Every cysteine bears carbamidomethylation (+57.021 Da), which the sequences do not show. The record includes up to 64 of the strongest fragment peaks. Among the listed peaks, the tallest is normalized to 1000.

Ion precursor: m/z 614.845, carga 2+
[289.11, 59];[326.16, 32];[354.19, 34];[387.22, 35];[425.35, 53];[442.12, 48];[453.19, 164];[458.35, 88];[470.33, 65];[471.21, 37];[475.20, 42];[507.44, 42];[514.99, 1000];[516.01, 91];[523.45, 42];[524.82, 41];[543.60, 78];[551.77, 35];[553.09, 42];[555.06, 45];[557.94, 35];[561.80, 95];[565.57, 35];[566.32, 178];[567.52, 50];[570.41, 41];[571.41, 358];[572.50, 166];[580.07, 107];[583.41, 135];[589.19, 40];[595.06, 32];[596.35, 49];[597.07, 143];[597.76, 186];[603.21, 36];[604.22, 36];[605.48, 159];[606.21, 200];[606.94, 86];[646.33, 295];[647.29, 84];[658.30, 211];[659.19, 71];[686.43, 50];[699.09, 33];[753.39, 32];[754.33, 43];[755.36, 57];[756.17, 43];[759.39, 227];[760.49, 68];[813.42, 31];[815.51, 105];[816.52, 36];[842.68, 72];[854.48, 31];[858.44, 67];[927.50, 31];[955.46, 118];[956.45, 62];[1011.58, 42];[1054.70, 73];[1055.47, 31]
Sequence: AEGREDIAIVR - 0.99
Modified residues: none | Formula: C51H89N17O18 | Calculated mass: 1227.6571 Da | Bond coverage: 8 of 10 | Order taken from the database: A1-E2, G3-R4
Assigned peaks: 387.22 y3+ | 458.35 y4+ | 571.41 y5+ | 686.43 y6+ | 815.51 y7+ | 514.99 y9++ | 658.30 b6+ | 955.46 b9+ | 1054.70 b10+ | 1011.58 y9-NH3+ | 753.39 b7-H2O+ | 754.33 b7-NH3+ | 927.50 a9+ | 572.50 y5+ isotope | 659.19 b6+ isotope | 816.52 y7+ isotope | 956.45 b9+ isotope

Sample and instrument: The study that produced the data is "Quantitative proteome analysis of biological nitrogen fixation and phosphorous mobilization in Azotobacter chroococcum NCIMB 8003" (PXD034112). Sample details: organism: Azotobacter chroococcum; strain: NCIMB 8003; material: cells. The peptides result from digestion with trypsin. Spectra were acquired by CID fragmentation; the instrument was Orbitrap Fusion. Fragment tolerance: 0.5 m/z.